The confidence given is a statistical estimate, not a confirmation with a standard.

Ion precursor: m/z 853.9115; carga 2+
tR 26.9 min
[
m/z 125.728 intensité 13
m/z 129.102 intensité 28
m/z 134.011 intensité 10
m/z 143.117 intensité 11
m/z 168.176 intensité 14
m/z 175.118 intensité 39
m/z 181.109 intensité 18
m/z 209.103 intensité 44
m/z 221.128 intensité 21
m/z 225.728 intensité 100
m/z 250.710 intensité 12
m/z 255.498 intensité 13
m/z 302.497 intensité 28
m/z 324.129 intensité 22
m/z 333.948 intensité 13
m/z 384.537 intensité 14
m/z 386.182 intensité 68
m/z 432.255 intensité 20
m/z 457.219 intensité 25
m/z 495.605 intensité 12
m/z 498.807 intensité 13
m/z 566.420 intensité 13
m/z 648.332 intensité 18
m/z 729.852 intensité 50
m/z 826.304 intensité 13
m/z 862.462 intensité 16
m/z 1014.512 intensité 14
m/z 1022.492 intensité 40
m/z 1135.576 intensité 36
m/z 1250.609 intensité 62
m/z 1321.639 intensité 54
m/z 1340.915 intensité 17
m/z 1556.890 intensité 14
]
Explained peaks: 175.12: y1 | 181.11: HA-CO internal | 209.10: HA internal | 221.13: a2 | 324.13: HAD internal | 386.18: b3 | 432.26: y3 | 457.22: b4 | 648.33: y5 | 729.85: y12++ | 862.46: y7 | 1022.49: y8 | 1135.58: y9 | 1250.61: y10 | 1321.64: y11
Leading candidate: TFHADIC(cam)TLSEKER - 99%
Chemical formula: C72H115N21O25S; Monoisotopic mass: 1705.8094 Da; Bond coverage: 9 of 13; Protein: Albumin (ALB, P02768); Protein positions: 532-545; Species: Homo sapiens; Specificity: one end was not made by the enzyme; Stretches of unproven order: T1-F2, T8-L9, S10-E11, K12-E13

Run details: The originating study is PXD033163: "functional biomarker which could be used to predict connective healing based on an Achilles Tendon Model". The biological source of the sample is Homo sapiens. Conditions of this sample: material: Achilles tendon biopsy; clinical group: acute Achilles tendon rupture; method: C18 nanoLC, Q Exactive HF, data-dependent HCD. Digested with trypsin. Ion dissociation was performed by HCD.